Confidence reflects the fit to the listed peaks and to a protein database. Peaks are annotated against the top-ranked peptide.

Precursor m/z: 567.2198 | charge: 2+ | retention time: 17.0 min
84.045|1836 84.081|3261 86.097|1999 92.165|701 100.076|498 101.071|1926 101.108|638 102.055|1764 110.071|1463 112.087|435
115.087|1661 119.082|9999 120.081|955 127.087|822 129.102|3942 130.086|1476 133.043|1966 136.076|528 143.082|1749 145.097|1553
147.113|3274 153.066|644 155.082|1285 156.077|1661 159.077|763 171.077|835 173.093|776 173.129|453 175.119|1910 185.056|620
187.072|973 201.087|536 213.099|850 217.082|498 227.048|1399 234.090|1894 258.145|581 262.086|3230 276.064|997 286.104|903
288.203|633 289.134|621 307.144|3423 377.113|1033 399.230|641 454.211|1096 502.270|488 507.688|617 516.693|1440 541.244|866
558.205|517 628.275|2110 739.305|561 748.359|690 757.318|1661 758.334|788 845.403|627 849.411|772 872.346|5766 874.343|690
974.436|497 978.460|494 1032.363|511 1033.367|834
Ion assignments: 84.045 immonium E-H2O, 84.081 immonium K-NH3, 101.108 immonium K, 102.055 immonium E, 120.081 immonium F, 129.102 y1-H2O, 130.086 y1-NH3, 133.043 immonium C(cam), 147.113 y1, 234.090 a2, 262.086 b2, 289.134 y2-H2O, 307.144 y2, 377.113 b3, 454.211 y3, 507.688 y8-H2O++, 516.693 y8++, 541.244 y4, 558.205 parent-H2O++, 628.275 y5, 739.305 y6-H2O, 757.318 y6, 872.346 y7
Candidate: TC[Carbamidomethyl]DESSFC[Carbamidomethyl]K
Probability correct: 0.99
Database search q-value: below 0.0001; Source protein: Neutral alpha-glucosidase AB (Ganab, Q8BHN3); Taxon: Mus musculus; Order not shown by the fragments: none

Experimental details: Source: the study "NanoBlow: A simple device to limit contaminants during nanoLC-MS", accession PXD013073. Material from Mus musculus was analysed. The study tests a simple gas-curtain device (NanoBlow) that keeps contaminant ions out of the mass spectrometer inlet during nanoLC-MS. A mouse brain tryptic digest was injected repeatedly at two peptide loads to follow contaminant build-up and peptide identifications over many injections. The protease here was trypsin. Instrument: Q Exactive, HCD.